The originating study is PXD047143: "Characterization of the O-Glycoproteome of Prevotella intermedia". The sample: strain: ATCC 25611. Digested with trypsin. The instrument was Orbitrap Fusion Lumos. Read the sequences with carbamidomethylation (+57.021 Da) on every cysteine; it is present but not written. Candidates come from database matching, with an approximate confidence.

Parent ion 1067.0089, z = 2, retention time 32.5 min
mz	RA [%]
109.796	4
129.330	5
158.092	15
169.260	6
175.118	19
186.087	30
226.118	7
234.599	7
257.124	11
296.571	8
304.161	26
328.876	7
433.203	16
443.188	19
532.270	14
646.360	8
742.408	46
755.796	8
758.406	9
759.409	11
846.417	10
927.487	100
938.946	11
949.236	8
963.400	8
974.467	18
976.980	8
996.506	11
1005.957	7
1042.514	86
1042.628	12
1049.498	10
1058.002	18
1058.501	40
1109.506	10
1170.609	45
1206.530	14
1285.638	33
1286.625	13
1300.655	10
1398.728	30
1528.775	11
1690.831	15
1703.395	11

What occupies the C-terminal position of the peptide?
It is arginine (R).

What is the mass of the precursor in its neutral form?
2132.003 Da, found by subtracting 1.00728 from the m/z and multiplying the difference by 2.

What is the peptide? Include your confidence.
NAAGEYELDKN(deam)GQPIVEER 99%

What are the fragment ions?
158.092 a2, 175.118 y1, 186.087 b2, 226.118 internal QP, 257.124 b3, 304.161 y2, 433.203 y3, 443.188 b5, 532.270 y4, 742.408 y6, 927.487 y8, 938.946 y16²⁺, 963.400 b9, 974.467 y17²⁺, 1042.514 y9, 1058.002 precursor-H2O²⁺, 1058.501 precursor-NH3²⁺, 1170.609 y10, 1206.530 b11, 1285.638 y11, 1398.728 y12, 1690.831 y14